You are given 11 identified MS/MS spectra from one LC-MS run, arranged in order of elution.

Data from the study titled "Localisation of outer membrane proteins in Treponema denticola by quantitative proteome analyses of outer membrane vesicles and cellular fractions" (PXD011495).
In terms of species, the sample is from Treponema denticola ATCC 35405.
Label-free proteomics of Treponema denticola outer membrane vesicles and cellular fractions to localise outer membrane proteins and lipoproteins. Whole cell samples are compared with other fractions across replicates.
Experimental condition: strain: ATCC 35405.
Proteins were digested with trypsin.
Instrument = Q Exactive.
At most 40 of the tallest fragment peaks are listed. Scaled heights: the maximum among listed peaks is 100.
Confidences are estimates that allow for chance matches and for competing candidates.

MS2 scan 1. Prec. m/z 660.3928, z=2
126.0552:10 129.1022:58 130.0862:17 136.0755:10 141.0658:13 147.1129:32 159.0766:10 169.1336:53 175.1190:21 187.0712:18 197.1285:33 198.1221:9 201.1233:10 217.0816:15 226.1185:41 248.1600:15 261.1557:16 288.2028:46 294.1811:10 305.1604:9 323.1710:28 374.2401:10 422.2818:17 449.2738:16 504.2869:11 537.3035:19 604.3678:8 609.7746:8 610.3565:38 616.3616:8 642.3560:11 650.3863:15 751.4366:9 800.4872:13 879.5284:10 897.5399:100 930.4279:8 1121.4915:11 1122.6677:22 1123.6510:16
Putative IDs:
  VPPQPPVKDITK via the M+1 peak (99%)
Annotation: 129.10 y1-H2O | 130.09 y1-NH3 | 147.11 y1 | 169.13 a2 | 197.13 b2 | 198.12 internal PQ-CO | 226.12 internal PQ | 248.16 y2 | 294.18 b3 | 323.17 internal PPQ | 449.27 y8^2 | 537.30 internal PPVKD | 604.37 y5 | 610.36 y11^2 | 650.39 internal PPVKDI | 800.49 y7 | 879.53 y8-H2O | 897.54 y8

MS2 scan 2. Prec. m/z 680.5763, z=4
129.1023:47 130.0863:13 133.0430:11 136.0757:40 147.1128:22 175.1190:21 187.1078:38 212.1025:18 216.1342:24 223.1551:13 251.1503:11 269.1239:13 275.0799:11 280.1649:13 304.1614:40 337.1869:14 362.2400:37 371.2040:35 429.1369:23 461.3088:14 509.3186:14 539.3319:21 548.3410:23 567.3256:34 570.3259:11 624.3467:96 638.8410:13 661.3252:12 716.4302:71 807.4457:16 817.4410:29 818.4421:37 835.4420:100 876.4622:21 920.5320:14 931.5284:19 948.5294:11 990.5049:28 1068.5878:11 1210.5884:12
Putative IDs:
  DVRPVGPNLESDDNGYNC[+57.0215]PASVSKK via the M+1 peak (95%)
Annotation: 129.10 y1-H2O | 130.09 y1-NH3 | 133.04 imm. C(cam) | 136.08 imm. Y | 147.11 y1 | 187.11 a2 | 212.10 internal PN | 216.13 internal SK | 269.12 internal GPN | 275.08 internal NC[+57.0215] | 304.16 b6-NH3^2 | 362.24 y3 | 371.20 b3 | 461.31 y4 | 539.33 a5 | 548.34 y5 | 567.33 b5 | 570.33 internal PASVSK | 624.35 b6 | 716.43 y7 | 807.45 a8 | 835.44 b8 | 876.46 y8 | 920.53 a9 | 948.53 b9 | 990.50 y9 | 1210.59 y11

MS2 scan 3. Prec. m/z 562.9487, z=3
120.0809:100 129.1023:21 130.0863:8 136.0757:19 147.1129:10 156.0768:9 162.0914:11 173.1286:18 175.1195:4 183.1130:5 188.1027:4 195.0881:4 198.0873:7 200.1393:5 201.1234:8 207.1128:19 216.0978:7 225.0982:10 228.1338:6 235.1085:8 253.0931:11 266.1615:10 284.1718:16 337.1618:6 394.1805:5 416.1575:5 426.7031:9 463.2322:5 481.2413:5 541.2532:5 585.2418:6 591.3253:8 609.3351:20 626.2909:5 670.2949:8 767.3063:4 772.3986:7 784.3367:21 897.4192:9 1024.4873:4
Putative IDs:
  FSINTVDHYPLDHK via the M+1 peak (90%)
Annotation: 120.08 imm. F | 129.10 y1-H2O | 130.09 y1-NH3 | 136.08 imm. Y | 147.11 y1 | 173.13 internal SI-CO | 183.11 internal SI-H2O | 188.10 internal NT-CO | 198.09 internal NT-H2O | 200.14 internal IN-CO | 201.12 internal SI | 207.11 a2 | 216.10 internal NT | 225.10 internal DH-CO | 228.13 internal IN | 235.11 b2 | 253.09 internal DH | 266.16 y2-H2O | 284.17 y2 | 416.16 internal DHY | 463.23 internal PLDH | 591.33 y5-H2O | 609.34 y5 | 772.40 y6 | 1024.49 y8

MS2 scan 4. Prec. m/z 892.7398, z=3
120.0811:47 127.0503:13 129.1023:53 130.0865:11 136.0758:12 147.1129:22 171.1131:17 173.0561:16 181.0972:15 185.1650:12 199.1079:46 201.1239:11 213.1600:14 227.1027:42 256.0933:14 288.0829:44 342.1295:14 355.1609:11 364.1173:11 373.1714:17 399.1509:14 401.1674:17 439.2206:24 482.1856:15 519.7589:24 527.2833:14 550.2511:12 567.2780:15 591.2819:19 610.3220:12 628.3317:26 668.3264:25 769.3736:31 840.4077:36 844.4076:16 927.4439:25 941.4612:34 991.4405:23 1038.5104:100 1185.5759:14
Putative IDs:
  GDDIKVSEM[+15.9949]PEDGTFPTATTQYEK via the M+1 peak (99%)
Annotation: 120.08 imm. F | 129.10 y1-H2O | 130.09 y1-NH3 | 136.08 imm. Y | 147.11 y1 | 171.11 internal PT-CO | 173.06 b2 | 181.10 internal PT-H2O | 199.11 internal PT | 227.10 internal PE | 288.08 b3 | 342.13 internal PED | 364.12 internal SEM[+15.9949] | 373.17 a4 | 399.15 internal PEDG | 401.17 b4 | 439.22 y3 | 519.76 y9^2 | 550.25 y4-NH3 | 567.28 y4 | 610.32 b6-H2O | 628.33 b6 | 668.33 y5 | 769.37 y6 | 840.41 y7 | 844.41 b8 | 927.44 b9-CH4SO | 941.46 y8 | 991.44 b9 | 1038.51 y9 | 1185.58 y10

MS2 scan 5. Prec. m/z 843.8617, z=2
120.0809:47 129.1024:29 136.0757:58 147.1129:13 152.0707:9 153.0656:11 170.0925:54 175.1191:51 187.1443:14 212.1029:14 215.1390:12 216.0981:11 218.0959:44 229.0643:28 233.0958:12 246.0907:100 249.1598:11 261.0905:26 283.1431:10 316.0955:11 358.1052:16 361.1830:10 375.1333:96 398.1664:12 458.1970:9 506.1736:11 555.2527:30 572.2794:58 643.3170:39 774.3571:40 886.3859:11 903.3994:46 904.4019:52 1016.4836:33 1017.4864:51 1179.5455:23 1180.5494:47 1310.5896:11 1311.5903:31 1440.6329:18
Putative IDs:
  NMEMYIEMAPNGER via the M+2 peak (99%)
Annotation: 136.08 imm. Y | 175.12 y1 | 212.10 internal PN | 218.10 a2 | 229.06 b2-NH3 | 233.10 internal ME-CO | 246.09 b2 | 261.09 internal ME | 358.11 b3-NH3 | 361.18 y3 | 375.13 b3 | 398.17 internal PNGE | 458.20 y4-NH3 | 506.17 b4 | 555.25 y5-NH3 | 572.28 y5 | 643.32 y6 | 774.36 y7 | 903.40 y8 | 904.40 y8 M+1 | 1016.48 y9 | 1017.49 y9 M+1 | 1179.55 y10 | 1180.55 y10 M+1 | 1310.59 y11 | 1311.59 y11 M+1

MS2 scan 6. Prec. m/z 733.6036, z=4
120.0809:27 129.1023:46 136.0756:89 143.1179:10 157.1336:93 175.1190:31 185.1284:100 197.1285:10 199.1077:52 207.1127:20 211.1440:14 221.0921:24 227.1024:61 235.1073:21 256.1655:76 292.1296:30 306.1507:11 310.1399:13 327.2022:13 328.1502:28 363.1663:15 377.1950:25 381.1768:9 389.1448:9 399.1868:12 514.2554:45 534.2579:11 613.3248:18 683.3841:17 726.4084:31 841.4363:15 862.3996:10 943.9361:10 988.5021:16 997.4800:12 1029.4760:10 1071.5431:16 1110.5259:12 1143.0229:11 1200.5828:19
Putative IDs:
  ALAAYGVPETAYSNEKEM[+15.9949]FDLVHAMR via the M+2 peak (85%)
Annotation: 120.08 imm. F | 136.08 imm. Y | 157.13 a2 | 175.12 y1 | 185.13 b2 | 197.13 internal VP | 199.11 internal PE-CO | 207.11 internal AY-CO | 221.09 internal YG | 227.10 internal PE | 235.11 internal AY | 256.17 b3 | 292.13 internal AYG | 310.14 internal PET-H2O | 327.20 b4 | 328.15 internal PET | 363.17 internal AAYG | 377.20 y3 | 399.19 internal PETA | 514.26 y4 | 613.32 y5 | 726.41 y6 | 841.44 y7 | 988.50 y8 | 997.48 y17-CH4SO^2 | 1029.48 y17^2 | 1071.54 y9-CH4SO | 1200.58 y10-CH4SO

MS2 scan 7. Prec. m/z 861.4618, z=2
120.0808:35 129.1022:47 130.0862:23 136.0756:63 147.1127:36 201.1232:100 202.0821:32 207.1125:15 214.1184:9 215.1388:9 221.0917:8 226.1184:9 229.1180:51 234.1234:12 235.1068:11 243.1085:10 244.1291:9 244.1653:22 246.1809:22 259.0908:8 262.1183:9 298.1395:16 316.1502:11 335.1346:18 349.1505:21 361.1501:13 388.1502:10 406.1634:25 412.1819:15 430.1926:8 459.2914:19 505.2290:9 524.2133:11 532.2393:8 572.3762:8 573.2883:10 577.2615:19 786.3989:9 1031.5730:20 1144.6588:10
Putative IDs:
  DLSNFLSEDKINVVK via the M+1 peak (99%)
Annotation: 120.08 imm. F | 129.10 y1-H2O | 130.09 y1-NH3 | 147.11 y1 | 201.12 a2 | 202.08 internal SN | 214.12 internal NV | 229.12 b2 | 234.12 internal NF-CO | 244.13 internal DK | 246.18 y2 | 262.12 internal NF | 298.14 b3-H2O | 316.15 b3 | 349.15 internal SNF | 412.18 b4-H2O | 430.19 b4 | 459.29 y4 | 572.38 y5 | 577.26 b5 | 1031.57 y9 | 1144.66 y10

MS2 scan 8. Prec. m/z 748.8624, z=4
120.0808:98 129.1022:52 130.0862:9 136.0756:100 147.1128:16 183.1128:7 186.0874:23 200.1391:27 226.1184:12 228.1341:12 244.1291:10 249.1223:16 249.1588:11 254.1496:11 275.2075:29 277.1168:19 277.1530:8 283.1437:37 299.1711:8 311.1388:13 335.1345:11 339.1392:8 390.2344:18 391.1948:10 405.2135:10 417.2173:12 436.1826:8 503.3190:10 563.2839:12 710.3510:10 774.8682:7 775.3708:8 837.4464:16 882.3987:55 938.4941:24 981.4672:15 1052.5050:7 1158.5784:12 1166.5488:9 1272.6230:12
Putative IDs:
  KFETGFGDVANLYFENGYTGNYIDKK via the M+2 peak (99%)
Annotation: 120.08 imm. F | 129.10 y1-H2O | 130.09 y1-NH3 | 136.08 imm. Y | 147.11 y1 | 186.09 internal AN | 200.14 internal NL-CO | 228.13 internal NL | 244.13 internal DK | 249.12 internal FE-CO | 249.16 internal LY-CO | 275.21 y2 | 277.12 internal FE | 277.15 internal LY | 283.14 internal YF-CO | 299.17 internal ANL | 311.14 internal YF | 335.13 internal NGY | 390.23 y3 | 391.19 internal NLY | 405.21 b3 | 436.18 internal NGYT | 503.32 y4 | 563.28 b5 | 710.35 b6 | 774.87 y13^2 | 775.37 y13^2 M+1 | 837.45 y7 | 882.40 b8 | 938.49 y8 | 981.47 b9 | 1052.51 b10 | 1158.58 y10 | 1166.55 b11 | 1272.62 y11

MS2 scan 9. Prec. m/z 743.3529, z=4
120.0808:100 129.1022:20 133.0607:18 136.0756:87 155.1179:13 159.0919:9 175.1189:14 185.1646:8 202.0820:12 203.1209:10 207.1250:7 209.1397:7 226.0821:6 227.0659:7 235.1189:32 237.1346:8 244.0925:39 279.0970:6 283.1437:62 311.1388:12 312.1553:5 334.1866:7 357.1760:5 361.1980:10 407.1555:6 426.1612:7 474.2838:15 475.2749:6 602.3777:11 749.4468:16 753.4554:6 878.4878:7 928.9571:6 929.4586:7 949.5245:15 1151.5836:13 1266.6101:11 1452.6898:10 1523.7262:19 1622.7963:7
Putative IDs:
  FYDQLSNSASPHVAWDSDAEFKLWR via the M+1 peak (98%)
Annotation: 120.08 imm. F | 136.08 imm. Y | 159.09 imm. W | 175.12 y1 | 202.08 internal SN | 207.13 internal PH-CO | 209.14 internal HV-CO | 235.12 internal PH | 237.13 internal HV | 244.09 internal DQ | 279.10 internal YD | 283.14 a2 | 311.14 b2 | 334.19 internal PHV | 357.18 internal DQL | 361.20 y2 | 407.16 internal YDQ | 426.16 b3 | 474.28 y3 | 602.38 y4 | 749.45 y5 | 878.49 y6 | 928.96 y15^2 | 929.46 y15^2 M+1 | 949.52 y7 | 1151.58 y9 | 1266.61 y10 | 1452.69 y11 | 1523.73 y12 | 1622.80 y13

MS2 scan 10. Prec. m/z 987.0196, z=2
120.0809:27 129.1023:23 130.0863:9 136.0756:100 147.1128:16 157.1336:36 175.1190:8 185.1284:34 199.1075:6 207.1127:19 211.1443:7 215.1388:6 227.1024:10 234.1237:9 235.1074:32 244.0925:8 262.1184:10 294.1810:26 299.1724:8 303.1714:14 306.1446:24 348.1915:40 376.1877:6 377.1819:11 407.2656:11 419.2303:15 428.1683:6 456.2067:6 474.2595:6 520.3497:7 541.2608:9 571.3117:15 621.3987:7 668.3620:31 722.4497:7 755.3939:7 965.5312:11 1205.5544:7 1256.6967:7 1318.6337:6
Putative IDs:
  AIYAATDSTINETTLIFK via the M+1 peak (99%)
Annotation: 120.08 imm. F | 129.10 y1-H2O | 130.09 y1-NH3 | 136.08 imm. Y | 147.11 y1 | 157.13 a2 | 185.13 b2 | 207.11 internal YA-CO | 215.14 internal TI | 235.11 internal YA | 244.09 internal NE | 294.18 y2 | 306.14 internal YAA | 348.19 b3 | 407.27 y3 | 419.23 b4 | 520.35 y4 | 621.40 y5 | 722.45 y6 | 965.53 y8

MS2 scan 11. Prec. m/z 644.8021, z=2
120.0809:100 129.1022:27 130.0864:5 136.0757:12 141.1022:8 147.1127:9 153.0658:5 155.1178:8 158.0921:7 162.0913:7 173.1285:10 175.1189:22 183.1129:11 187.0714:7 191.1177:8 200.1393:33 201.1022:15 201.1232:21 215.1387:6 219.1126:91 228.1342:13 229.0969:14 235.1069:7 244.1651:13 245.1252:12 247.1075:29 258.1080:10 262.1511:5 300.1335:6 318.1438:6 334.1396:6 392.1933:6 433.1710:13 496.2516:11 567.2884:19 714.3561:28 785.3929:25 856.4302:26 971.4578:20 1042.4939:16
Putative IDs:
  [+42.0106]-GFADAAFASFSR (85%)
Annotation: 120.08 imm. F | 158.09 y1-NH3 | 175.12 y1 | 187.07 internal AD | 219.11 a2 | 229.10 b2-H2O | 235.11 internal SF | 245.13 y2-NH3 | 247.11 b2 | 258.11 internal ADA | 262.15 y2 | 300.13 b3-H2O | 318.14 b3 | 334.14 internal FAD | 392.19 y3-NH3 | 433.17 b4 | 496.25 y4 | 567.29 y5 | 714.36 y6 | 785.39 y7 | 856.43 y8 | 971.46 y9 | 1042.49 y10